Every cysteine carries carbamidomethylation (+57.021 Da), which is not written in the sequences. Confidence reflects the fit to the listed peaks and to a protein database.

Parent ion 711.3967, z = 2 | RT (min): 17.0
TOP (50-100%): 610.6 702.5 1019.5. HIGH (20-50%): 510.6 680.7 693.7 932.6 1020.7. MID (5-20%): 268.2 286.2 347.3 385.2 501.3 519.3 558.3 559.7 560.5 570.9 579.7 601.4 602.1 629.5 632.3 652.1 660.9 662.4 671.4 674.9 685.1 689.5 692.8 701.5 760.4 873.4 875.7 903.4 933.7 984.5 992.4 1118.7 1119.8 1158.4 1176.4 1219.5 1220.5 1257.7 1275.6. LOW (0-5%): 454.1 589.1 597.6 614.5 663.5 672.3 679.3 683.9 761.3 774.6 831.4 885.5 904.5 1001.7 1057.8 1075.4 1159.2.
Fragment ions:
y3+ 347.3
y5+ 519.3
y6+ 632.3
y7+ 760.4
y9+ 932.6
y10+ 1019.5
y11+ 1118.7
y11++ 559.7
y12+ 1219.5
y12++ 610.6
y13++ 660.9
b7+ 662.4
b9+ 903.4
b11+ 1075.4
b12+ 1176.4
b13+ 1275.6
y12-H2O++ 601.4
b3-H2O+ 286.2
b4-H2O+ 385.2
b9-H2O+ 885.5
b13-H2O+ 1257.7
precursor-H2O++ 702.5
b7+ 13C 663.5
y7+ 13C 761.3
b9+ 13C 904.5
y9+ 13C 933.7
y10+ 13C 1020.7
y11+ 13C 1119.8
y12+ 13C 1220.5
Candidates:
1. TTTVSGDKITATVK, 99%
Formula: C60H108N16O23; Monoisotopic mass: 1420.7773 Da; Mass error: +1.1 ppm; Explained intensity: 63%; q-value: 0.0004; Residues the ladder does not order: G6-D7, T10-A11

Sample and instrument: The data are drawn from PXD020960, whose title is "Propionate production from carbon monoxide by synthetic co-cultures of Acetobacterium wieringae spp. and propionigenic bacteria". Species in the dataset: Acetobacterium wieringae and Anaerotignum neopropionicum DSM 3847. The sample: strain: Acetobacterium wieringae strain JM + Anaerotignum neopropionicum DSM 3847; material: cell pellet; treatment: carbon monoxide with 20 mM acetate; medium: basal medium with 1 mM formate, 0.1 g/L yeast extract, 20 mM acetate, CO/N2/CO2 (50:30:20) headspace; time: day 15; extract: SDS lysate, in-gel trypsin digest; fraction: gel slice 2. Enzyme used for proteolysis: trypsin. Recorded with CID fragmentation (instrument: LTQ Orbitrap). Low-resolution MS/MS; allow 0.5 m/z on fragment masses.